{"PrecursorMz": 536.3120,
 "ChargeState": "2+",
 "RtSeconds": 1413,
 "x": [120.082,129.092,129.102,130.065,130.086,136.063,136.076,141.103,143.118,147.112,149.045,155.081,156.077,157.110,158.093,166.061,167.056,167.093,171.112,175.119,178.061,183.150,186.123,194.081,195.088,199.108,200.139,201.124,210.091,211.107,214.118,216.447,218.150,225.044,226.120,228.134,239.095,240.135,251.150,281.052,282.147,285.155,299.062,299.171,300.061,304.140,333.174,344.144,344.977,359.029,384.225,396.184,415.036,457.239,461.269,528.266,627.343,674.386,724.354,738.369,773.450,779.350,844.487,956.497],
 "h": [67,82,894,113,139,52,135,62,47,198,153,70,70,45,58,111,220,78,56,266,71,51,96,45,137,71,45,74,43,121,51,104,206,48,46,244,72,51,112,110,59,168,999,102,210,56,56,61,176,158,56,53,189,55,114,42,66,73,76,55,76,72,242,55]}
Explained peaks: 147.112 = y(1), 218.150 = y(2), 333.174 = y(3), 461.269 = y(4), 674.386 = y(6), 773.450 = y(7), 844.487 = y(8), 228.134 = b(2), 299.171 = b(3), 129.102 = y(1)-H2O, 130.086 = y(1)-NH3, 201.124 = y(2)-NH3, 211.107 = b(2)-NH3, 282.147 = b(3)-NH3, 200.139 = a(2), 285.155 = int. AVN, 384.225 = int. AVNV, 457.239 = int. NVKD
Proposed peptide: VQAVNVKDAK
How sure: 0.99
Monoisotopic mass: 1070.6084 Da; Error: +1.0 ppm; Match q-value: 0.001; Observed mass: 1070.609 Da

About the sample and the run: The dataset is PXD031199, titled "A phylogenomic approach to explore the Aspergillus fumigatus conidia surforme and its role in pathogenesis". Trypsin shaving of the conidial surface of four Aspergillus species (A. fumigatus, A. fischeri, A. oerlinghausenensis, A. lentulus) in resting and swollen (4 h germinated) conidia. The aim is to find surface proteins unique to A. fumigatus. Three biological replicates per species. Sample details: material: conidial surface peptides (trypsin shaving); medium: potato dextrose agar. Cleaved with trypsin. Instrument | Q Exactive HF.